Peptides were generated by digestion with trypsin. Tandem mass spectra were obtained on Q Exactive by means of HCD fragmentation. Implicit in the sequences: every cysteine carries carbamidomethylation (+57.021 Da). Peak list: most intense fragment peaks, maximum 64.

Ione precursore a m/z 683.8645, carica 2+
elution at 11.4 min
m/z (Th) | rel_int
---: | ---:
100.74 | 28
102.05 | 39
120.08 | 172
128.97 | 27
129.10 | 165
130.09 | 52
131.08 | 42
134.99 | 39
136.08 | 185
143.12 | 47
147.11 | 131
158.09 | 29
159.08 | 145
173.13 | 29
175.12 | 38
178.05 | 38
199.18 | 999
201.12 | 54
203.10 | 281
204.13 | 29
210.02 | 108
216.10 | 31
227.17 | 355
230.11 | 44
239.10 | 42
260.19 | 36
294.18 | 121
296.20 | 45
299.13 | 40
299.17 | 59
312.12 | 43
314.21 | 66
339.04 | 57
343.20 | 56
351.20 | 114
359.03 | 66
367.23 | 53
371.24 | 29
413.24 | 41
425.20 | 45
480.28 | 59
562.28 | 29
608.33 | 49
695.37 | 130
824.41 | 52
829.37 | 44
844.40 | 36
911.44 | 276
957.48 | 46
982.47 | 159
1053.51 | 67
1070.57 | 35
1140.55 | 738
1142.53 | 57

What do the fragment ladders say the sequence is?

With m/z 683.8645 and charge 2+, the precursor has a neutral mass of 1365.714 Da.

y fragments, read from the C-terminus, starting with one water and one proton (19.018):
y1 147.11: +128.09 = K
y2 294.18: +147.07 = F
y4 480.28: +186.10 = a gap consistent with S + V
y? 608.33: +128.05 = a gap consistent with Q, or A + G
y? 695.37: +87.04 = S
y? 824.41: +129.04 = E
y? 911.44: +87.03 = S
y? 982.47: +71.03 = A
y? 1053.51: +71.04 = A
y? 1140.55: +87.04 = S
From the final y ion to the whole peptide (MH+): 226.17 = possibly L/I + L/I

Reading the b ions from the N-terminus, with a proton (1.007) as the start:
b2 227.17: +226.16 = possibly L/I + L/I
b3 314.21: +87.04 = S

The steps fix [226.16]SAASES[128.05][186.10]FK, where a mass stands for residues that they leave open.

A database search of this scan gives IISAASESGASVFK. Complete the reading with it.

226.16 = II (calculated 226.168)
128.05 = GA (calculated 128.059)
186.10 = SV (calculated 186.100)
Calculated mass 1365.714 Da; observed 1365.714 Da.

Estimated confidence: 99%
Marked peaks: 199.18 (a2); 1140.55 (y12); 227.17 (b2); 911.44 (y9); 120.08 (imm(F)); 129.10 (y1-H2O); 982.47 (y10); 159.08 (int. SA); 147.11 (y1); 695.37 (y7); 294.18 (y2); 1053.51 (y11); 314.21 (b3); 480.28 (y4); 343.20 (int. ISAA); 201.12 (int. IS); 367.23 (b4-H2O); 130.09 (y1-NH3); 824.41 (y8); 608.33 (y6); 296.20 (b3-H2O); 230.11 (int. SAA); 131.08 (int. SA-CO); 102.05 (imm(E)); 216.10 (int. SGA); 173.13 (int. IS-CO)